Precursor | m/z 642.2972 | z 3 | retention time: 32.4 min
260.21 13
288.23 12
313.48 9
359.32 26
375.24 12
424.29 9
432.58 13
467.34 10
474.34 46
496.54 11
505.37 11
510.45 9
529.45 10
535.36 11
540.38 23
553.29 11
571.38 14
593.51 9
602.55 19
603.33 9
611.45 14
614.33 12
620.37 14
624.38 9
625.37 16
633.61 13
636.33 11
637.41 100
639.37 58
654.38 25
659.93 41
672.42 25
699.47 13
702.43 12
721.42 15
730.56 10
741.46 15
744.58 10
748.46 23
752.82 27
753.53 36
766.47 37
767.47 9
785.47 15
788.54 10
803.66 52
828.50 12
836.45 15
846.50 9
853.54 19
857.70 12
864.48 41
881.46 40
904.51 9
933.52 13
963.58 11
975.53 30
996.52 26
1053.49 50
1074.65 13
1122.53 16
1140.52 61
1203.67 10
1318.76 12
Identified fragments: 288.23 y2+; 359.32 y3+; 424.29 b4-H2O+; 474.34 y4+; 553.29 b5-H2O+; 571.38 b5+; 620.37 y5-NH3+; 637.41 y5+; 654.38 b6-H2O+; 672.42 b6+; 748.46 y6-H2O+; 766.47 y6+; 785.47 b7+; 864.48 y7-NH3+; 881.46 y7+; 996.52 y8+; 1053.49 y9+; 1122.53 y10-H2O+; 1140.52 y10+
Suggested sequence: EALQETLSGDDEYDALR
Assignment confidence: firm
Elemental formula: C80H125N21O34
Monoisotopic mass: 1923.8698 Da
Error: -0.0 ppm
Share of listed intensity explained: 45%
Measured neutral mass: 1923.870 Da

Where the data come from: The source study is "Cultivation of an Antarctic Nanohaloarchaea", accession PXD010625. Recorded for this sample: run type: fraction series; organism: Candidatus Nanohaloarchaeum antarcticus with Halorubrum lacusprofundi (enrichment co-culture); material: cells (whole cell protein extract); extract: SDS-PAGE gel slice, in-gel trypsin digest; fraction: gel slice 95-175 kDa. Peptides were generated by digestion with trypsin. MS/MS acquired on Orbitrap Fusion Lumos. Expect fragment mass errors of up to 0.5 m/z.